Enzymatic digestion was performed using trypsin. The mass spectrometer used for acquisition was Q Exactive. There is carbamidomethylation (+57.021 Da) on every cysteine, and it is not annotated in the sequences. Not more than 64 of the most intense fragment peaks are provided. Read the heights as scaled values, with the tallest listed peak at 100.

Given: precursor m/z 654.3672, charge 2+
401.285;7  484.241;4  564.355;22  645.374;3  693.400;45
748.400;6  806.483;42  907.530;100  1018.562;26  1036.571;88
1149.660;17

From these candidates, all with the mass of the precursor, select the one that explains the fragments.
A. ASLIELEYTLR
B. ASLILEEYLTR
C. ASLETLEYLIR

Chosen: C (ASLETLEYLIR). Totals of matched b and y ions: 2 for A, 2 for B and 7 for C.

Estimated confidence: 99%
Ions assigned: 907.530 [y7]; 1036.571 [y8]; 693.400 [y5]; 806.483 [y6]; 1018.562 [y8-H2O]; 564.355 [y4]; 1149.660 [y9]; 401.285 [y3]; 484.241 [b5-H2O]